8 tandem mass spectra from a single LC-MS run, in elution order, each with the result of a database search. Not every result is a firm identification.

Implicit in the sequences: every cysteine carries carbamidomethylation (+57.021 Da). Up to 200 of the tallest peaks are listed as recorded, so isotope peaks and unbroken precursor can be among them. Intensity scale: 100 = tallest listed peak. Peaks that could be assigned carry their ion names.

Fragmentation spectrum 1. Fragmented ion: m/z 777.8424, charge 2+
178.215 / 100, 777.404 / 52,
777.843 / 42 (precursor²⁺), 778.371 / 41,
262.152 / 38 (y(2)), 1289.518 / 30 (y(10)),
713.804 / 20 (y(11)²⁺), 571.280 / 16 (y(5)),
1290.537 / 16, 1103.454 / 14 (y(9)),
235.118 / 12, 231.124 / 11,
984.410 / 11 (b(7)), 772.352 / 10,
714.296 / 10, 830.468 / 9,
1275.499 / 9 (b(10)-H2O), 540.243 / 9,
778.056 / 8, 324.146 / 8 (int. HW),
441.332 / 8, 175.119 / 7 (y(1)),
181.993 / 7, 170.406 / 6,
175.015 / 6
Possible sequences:
  KHWNECEPPDSR (prob. 0.99)

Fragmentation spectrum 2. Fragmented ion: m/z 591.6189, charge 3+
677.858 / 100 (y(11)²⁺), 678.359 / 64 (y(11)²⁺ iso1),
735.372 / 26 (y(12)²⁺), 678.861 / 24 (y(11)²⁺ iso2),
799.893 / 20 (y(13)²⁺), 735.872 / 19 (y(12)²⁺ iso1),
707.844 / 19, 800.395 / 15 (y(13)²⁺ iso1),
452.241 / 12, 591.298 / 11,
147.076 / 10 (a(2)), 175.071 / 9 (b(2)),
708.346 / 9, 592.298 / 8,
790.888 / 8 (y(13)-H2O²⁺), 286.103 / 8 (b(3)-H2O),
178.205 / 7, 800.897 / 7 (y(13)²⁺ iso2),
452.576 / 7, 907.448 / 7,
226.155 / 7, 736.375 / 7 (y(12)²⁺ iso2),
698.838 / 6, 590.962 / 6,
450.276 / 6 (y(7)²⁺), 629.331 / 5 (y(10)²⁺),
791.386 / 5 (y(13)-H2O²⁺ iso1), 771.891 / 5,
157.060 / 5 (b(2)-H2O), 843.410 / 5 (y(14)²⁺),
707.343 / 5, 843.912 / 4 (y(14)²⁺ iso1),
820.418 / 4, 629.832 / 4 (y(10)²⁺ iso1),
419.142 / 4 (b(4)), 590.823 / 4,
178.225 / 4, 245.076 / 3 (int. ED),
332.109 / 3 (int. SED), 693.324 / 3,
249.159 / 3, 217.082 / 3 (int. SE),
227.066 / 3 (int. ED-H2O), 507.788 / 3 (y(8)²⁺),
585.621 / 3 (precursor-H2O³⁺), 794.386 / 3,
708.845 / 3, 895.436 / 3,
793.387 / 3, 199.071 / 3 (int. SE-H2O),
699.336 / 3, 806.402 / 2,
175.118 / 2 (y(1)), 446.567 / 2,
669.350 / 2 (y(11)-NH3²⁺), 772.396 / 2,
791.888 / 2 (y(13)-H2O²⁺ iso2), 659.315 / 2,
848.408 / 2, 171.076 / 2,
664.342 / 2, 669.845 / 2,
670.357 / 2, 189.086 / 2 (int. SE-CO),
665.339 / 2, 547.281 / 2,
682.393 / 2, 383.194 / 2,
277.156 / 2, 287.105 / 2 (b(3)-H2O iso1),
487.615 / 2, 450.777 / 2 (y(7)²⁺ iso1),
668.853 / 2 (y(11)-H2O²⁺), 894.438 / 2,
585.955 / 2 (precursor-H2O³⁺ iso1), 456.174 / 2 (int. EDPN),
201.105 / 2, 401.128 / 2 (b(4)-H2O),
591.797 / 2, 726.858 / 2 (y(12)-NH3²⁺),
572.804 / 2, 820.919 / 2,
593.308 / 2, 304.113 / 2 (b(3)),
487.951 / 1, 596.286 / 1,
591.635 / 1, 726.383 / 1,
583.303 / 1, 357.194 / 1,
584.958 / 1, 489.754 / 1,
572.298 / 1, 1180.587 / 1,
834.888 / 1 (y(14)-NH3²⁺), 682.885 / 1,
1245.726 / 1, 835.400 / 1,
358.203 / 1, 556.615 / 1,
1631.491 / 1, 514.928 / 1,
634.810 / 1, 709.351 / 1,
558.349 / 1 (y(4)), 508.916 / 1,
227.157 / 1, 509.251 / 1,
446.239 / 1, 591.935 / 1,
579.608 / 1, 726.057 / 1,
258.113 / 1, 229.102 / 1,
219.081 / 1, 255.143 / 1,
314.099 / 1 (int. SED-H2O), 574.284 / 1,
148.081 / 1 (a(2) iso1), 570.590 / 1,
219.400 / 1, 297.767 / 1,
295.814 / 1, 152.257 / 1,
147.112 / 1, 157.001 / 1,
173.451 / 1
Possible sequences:
  SSEDPNEDIVERNIR (prob. 0.99)
Likely co-fragmented peptide: MPKPGLDHTEASFSPR, 3+, precursor 590.63. Ions: b(2) (229.10) | b(3) (357.19) | y(5) (593.31) | y(6) (664.34) | y(7) (793.39) | y(8) (894.44)

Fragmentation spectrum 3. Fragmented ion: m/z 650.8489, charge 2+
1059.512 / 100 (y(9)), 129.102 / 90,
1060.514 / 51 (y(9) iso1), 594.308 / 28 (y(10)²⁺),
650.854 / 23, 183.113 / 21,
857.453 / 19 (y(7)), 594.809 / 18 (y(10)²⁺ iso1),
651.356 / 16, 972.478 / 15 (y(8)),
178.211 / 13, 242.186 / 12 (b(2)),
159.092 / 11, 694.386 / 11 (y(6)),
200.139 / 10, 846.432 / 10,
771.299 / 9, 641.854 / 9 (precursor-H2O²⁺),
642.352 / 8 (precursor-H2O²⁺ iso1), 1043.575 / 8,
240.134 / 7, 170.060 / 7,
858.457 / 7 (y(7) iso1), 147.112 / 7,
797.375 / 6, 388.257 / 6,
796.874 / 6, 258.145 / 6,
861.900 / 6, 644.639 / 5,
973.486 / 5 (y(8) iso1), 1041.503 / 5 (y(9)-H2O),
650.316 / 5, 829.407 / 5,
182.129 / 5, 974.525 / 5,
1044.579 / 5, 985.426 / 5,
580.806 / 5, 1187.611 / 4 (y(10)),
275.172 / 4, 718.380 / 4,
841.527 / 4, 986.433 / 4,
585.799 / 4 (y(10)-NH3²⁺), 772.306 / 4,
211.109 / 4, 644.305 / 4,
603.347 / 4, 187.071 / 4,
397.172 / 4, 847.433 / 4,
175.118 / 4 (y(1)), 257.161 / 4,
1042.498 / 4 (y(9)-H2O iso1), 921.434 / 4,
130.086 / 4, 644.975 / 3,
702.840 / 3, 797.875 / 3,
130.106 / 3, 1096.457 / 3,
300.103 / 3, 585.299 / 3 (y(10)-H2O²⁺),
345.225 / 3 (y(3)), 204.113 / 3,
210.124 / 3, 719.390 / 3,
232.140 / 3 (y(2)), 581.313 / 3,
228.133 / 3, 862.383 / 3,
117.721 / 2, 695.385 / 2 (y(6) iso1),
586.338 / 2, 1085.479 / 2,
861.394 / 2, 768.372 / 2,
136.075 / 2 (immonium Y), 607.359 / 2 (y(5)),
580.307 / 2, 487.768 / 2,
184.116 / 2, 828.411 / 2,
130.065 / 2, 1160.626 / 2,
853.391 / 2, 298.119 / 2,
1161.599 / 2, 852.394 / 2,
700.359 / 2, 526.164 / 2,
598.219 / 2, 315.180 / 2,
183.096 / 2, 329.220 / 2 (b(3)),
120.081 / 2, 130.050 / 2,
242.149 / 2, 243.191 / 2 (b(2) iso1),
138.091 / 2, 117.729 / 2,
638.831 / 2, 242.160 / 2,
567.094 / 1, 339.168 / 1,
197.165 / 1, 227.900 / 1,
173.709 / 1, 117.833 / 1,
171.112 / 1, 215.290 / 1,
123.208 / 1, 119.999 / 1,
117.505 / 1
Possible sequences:
  IKSDYSYVLGR (prob. 0.99)
Likely co-fragmented peptide: QVEGMEDWKQDSQLQK, 3+, precursor 650.31. Ions: y(1) (147.11) | b(2) (228.13) | y(2) (275.17) | y(3) (388.26) | y(5) (603.35) | y(7) (846.43) | y(8) (974.53)

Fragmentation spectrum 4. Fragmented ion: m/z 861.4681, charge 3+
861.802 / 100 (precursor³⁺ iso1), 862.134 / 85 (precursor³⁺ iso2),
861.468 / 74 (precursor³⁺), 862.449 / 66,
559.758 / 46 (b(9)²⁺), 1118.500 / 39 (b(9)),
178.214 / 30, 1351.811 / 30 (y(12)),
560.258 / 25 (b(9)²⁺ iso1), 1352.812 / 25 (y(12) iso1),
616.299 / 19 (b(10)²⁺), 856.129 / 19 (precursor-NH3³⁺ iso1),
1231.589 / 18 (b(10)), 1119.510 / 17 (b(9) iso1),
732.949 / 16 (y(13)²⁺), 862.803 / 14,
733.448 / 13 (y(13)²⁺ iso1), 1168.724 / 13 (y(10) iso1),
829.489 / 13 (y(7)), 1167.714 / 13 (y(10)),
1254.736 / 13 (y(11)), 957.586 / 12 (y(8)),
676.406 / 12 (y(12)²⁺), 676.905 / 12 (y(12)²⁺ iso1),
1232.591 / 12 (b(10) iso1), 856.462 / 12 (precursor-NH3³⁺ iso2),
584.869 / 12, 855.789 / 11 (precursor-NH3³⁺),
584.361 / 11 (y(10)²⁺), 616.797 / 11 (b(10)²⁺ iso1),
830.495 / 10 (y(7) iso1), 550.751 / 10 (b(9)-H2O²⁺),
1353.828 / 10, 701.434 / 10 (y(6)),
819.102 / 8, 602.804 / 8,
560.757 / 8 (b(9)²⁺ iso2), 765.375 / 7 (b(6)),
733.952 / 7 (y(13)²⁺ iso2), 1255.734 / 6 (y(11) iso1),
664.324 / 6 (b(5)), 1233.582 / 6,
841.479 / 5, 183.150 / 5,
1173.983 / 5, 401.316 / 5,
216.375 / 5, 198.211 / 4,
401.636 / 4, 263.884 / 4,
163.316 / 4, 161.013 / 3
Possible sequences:
  FRCTVTHTDLPSPLKQTISRPK (prob. 0.90)

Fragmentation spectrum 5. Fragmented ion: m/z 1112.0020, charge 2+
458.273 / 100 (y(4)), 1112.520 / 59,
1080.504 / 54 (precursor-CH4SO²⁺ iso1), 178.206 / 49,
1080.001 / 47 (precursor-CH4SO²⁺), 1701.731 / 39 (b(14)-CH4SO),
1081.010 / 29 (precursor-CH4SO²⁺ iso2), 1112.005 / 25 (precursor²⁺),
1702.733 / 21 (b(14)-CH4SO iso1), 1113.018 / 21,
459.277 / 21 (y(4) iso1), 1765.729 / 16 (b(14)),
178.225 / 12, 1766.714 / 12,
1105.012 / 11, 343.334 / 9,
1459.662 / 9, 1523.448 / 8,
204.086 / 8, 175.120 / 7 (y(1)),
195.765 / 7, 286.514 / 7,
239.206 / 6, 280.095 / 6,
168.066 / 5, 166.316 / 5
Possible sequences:
  NPDAEIRPWCYTM[+15.9949]DPSVR (prob. 0.60)
  something else (prob. 0.40)

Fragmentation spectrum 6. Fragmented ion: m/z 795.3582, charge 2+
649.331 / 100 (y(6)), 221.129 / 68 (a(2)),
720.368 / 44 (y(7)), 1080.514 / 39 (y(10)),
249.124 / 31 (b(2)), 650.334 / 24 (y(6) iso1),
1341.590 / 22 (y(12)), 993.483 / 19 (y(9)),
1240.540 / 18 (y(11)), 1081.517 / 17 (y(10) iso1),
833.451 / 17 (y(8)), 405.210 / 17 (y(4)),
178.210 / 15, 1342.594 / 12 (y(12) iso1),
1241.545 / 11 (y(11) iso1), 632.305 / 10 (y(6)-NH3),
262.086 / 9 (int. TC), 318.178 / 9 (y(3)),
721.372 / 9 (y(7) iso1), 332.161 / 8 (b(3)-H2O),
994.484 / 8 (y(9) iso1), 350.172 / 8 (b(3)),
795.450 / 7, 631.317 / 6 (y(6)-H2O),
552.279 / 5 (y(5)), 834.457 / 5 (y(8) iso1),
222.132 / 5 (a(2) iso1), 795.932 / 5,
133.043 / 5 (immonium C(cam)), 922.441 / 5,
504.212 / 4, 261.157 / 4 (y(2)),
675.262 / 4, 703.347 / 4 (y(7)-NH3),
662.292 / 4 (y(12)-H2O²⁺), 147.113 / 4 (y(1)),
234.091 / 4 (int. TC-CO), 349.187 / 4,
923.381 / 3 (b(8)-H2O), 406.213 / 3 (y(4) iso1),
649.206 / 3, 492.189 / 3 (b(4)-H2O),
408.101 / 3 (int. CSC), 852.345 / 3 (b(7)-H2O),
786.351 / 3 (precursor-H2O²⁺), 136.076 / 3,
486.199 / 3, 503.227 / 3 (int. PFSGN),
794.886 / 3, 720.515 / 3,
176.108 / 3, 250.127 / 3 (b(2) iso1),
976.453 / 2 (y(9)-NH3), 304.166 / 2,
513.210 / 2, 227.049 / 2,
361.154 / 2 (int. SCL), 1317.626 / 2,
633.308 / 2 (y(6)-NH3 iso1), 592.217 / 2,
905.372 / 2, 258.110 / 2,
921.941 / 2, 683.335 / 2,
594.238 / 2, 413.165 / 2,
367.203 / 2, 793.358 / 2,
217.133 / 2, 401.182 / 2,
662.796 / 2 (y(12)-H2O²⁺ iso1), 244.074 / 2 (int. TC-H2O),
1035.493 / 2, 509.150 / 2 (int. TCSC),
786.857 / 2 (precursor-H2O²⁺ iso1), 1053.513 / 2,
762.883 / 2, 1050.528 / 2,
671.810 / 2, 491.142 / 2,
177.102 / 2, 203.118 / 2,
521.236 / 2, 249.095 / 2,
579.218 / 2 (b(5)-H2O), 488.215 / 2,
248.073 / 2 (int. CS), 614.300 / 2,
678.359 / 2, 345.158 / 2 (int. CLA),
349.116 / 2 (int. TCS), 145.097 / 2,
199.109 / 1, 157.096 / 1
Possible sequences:
  TFTCSCLAPFSGNK (prob. 0.99)

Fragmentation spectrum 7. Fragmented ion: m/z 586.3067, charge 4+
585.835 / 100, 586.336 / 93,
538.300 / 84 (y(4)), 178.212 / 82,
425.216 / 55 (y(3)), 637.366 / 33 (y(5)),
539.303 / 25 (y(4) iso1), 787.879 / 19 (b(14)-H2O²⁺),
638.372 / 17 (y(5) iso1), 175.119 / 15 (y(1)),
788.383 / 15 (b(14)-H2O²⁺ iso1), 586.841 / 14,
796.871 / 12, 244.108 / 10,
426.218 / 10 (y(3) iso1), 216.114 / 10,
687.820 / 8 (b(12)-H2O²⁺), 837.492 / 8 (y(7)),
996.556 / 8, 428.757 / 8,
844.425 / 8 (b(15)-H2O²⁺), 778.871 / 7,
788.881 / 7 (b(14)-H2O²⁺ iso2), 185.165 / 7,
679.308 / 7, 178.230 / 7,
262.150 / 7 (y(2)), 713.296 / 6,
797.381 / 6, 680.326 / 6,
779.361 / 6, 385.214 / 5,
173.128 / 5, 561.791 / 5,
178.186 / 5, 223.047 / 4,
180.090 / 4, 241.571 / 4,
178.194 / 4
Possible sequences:
  EFTHLGKEDFTSLSLVLYSR (prob. 0.90)

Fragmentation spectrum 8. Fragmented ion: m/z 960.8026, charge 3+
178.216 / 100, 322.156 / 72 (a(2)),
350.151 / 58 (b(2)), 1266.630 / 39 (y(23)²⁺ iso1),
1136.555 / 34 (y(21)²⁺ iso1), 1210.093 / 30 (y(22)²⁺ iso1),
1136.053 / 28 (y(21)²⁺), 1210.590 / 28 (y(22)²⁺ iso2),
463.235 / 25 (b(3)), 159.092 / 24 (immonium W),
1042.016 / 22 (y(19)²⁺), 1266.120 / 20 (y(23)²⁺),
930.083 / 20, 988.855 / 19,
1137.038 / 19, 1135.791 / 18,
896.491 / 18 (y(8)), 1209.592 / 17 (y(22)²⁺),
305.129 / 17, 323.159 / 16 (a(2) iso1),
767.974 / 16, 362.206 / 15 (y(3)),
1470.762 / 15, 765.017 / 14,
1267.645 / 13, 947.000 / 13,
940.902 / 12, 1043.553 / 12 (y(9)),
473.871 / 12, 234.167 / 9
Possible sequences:
  WYLFGMGNEVDVHAAFFHGQVLTNK (prob. 0.90)

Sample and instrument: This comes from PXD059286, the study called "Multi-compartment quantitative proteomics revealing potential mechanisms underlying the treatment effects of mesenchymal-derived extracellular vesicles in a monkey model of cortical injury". organism=Macaca mulatta. Sample conditions: material: depleted plasma; health: cortical injury of primary motor cortex; time: 14 days after injury (before second infusion). Protease used: trypsin. MS/MS on Orbitrap Fusion Lumos, fragmentation by HCD.